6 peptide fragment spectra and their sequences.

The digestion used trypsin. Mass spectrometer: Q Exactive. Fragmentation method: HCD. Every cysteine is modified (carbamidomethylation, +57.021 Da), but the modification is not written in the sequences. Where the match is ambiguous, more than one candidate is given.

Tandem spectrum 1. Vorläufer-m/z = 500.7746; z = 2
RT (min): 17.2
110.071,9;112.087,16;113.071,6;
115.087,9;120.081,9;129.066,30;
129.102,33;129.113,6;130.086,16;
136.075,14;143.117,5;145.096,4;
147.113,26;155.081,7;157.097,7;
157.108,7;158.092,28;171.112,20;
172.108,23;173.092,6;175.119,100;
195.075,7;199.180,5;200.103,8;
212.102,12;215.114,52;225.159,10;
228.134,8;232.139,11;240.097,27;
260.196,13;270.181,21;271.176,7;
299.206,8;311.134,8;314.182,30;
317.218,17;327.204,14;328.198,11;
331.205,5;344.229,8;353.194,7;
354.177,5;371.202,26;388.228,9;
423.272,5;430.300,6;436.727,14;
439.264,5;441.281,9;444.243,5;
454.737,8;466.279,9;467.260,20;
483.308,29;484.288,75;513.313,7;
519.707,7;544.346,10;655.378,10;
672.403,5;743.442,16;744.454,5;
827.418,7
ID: EQAQNLGLK, probability 99%
Modifications: none
Peak assignments:
147.113  y1
260.196  y2
317.218  y3
430.300  y4
544.346  y5
672.403  y6
743.442  y7
129.102  y1-H2O
130.086  y1-NH3
299.206  y3-H2O
655.378  y6-NH3
240.097  b2-H2O
311.134  b3-H2O

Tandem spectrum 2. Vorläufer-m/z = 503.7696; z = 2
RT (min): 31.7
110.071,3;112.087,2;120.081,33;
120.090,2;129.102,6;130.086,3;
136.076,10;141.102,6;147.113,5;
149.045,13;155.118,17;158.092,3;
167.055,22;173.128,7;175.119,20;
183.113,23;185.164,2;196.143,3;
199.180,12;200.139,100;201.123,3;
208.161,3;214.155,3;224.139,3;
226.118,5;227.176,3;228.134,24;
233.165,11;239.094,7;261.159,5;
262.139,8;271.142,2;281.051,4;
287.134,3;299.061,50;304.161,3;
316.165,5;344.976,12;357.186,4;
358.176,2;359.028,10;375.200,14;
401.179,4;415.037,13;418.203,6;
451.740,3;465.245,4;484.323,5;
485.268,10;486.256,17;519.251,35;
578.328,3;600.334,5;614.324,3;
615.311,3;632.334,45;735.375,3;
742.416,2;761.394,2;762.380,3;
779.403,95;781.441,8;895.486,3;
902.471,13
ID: NLFLTNER, probability 99%
Modifications: none
Peak assignments:
175.119  y1
304.161  y2
418.203  y3
519.251  y4
632.334  y5
779.403  y6
228.134  b2
375.200  b3
158.092  y1-NH3
287.134  y2-NH3
401.179  y3-NH3
614.324  y5-H2O
615.311  y5-NH3
761.394  y6-H2O
762.380  y6-NH3
358.176  b3-NH3
200.139  a2
233.165  int. LF-CO
261.159  int. LF
112.087  R-NH3 immonium
120.081  F immonium

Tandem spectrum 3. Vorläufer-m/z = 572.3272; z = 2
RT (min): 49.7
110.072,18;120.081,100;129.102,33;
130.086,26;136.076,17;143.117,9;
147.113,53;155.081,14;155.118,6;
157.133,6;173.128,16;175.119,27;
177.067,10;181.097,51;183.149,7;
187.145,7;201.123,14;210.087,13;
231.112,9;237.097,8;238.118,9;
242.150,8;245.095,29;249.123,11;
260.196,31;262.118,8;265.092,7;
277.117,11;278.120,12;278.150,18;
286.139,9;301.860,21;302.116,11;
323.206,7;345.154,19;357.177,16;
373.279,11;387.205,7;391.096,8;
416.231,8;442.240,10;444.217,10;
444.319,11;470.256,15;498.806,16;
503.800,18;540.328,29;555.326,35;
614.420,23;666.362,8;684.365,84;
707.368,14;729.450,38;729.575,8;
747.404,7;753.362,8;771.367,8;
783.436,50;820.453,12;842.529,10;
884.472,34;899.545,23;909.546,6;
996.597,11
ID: M[Oxidation]PGIDGLALLK, probability 99%
Modifications: oxidation on M1
Peak assignments:
147.113  y1
260.196  y2
373.279  y3
444.319  y4
614.420  y6
729.450  y7
842.529  y8
899.545  y9
996.597  y10
498.806  y10++
245.095  b2
302.116  b3
771.367  b8
129.102  y1-H2O
130.086  y1-NH3
181.097  b2-CH4SO
238.118  b3-CH4SO
707.368  b8-CH4SO
753.362  b8-H2O
820.453  b9-CH4SO
540.328  parent-CH4SO++
242.150  int. GLA
286.139  int. GID
357.177  int. DGLA

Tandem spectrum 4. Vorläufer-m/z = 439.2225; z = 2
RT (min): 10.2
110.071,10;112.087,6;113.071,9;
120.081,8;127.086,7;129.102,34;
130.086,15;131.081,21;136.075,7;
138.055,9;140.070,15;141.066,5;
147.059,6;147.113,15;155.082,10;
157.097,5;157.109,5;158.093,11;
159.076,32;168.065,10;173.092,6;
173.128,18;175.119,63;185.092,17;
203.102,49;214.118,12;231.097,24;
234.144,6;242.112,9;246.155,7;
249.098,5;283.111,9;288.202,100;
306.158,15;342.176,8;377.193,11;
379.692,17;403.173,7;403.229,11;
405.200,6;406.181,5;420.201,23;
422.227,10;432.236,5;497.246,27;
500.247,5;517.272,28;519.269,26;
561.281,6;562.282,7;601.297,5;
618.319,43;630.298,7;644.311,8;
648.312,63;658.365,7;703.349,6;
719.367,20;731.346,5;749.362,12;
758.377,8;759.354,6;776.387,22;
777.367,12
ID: TGTTNDLR, probability 99%
Modifications: none
Peak assignments:
175.119  y1
288.202  y2
403.229  y3
517.272  y4
618.319  y5
719.367  y6
776.387  y7
159.076  b2
157.109  y1-H2O
158.093  y1-NH3
500.247  y4-NH3
601.297  y5-NH3
758.377  y7-H2O
379.692  y7-H2O++
141.066  b2-H2O
242.112  b3-H2O
131.081  a2
185.092  int. TT-H2O
203.102  int. TT
112.087  R-NH3 immonium

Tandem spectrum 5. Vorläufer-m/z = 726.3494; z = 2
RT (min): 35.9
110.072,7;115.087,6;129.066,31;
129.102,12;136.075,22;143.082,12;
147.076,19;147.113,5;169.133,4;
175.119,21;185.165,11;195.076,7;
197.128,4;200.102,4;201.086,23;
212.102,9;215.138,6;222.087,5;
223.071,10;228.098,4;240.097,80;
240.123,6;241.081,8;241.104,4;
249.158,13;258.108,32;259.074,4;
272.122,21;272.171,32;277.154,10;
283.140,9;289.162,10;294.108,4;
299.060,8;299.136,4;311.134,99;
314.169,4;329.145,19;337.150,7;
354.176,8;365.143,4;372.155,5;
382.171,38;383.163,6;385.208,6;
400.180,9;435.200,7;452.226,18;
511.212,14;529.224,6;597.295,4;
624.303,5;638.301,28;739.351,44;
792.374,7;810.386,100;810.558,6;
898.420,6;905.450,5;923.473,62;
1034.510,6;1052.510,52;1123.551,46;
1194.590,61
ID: EQAAEIATWYNR, probability 99%
Modifications: none
Peak assignments:
175.119  y1
289.162  y2
452.226  y3
638.301  y4
739.351  y5
810.386  y6
923.473  y7
1052.510  y8
1123.551  y9
1194.590  y10
258.108  b2
329.145  b3
400.180  b4
529.224  b5
435.200  y3-NH3
792.374  y6-H2O
1034.510  y8-H2O
240.097  b2-H2O
241.081  b2-NH3
311.134  b3-H2O
382.171  b4-H2O
511.212  b5-H2O
624.303  b6-H2O
115.087  int. AA-CO
143.082  int. AA
200.102  int. QA
201.086  int. AE
272.122  int. AAE
314.169  int. AEI
385.208  int. AAEI
136.075  Y immonium

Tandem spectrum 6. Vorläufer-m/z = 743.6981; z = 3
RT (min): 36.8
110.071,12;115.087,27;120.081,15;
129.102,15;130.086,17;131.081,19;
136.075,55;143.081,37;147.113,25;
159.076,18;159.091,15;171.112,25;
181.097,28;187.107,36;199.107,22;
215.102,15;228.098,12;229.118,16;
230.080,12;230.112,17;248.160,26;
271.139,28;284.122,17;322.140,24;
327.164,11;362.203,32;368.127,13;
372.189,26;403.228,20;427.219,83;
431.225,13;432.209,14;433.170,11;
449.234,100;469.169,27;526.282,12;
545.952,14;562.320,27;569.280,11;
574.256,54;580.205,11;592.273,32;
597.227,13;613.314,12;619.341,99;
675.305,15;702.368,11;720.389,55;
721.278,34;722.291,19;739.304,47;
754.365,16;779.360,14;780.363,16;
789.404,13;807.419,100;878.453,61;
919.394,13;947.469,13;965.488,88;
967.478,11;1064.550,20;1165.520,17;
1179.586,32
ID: AAQTGYM[Oxidation]PTIDVSASTGISNTK, probability 99%
Modifications: oxidation on M7
Peak assignments:
147.113  y1
248.160  y2
362.203  y3
449.234  y4
562.320  y5
619.341  y6
720.389  y7
807.419  y8
878.453  y9
965.488  y10
1064.550  y11
1179.586  y12
143.081  b2
271.139  b3
372.189  b4
592.273  b6
739.304  b7
1165.520  b11
129.102  y1-H2O
130.086  y1-NH3
431.225  y4-H2O
432.209  y4-NH3
789.404  y8-H2O
947.469  y10-H2O
574.256  b6-H2O
675.305  b7-CH4SO
919.394  b9-H2O
115.087  a2
131.081  int. TG-CO
159.076  int. TG
171.112  int. GI
181.097  int. PT-H2O
187.107  int. VS
199.107  int. PT
215.102  int. DV
229.118  int. ID
230.112  int. QT
322.140  int. TGY
368.127  int. GYM[Oxidation]
427.219  int. PTID
136.075  Y immonium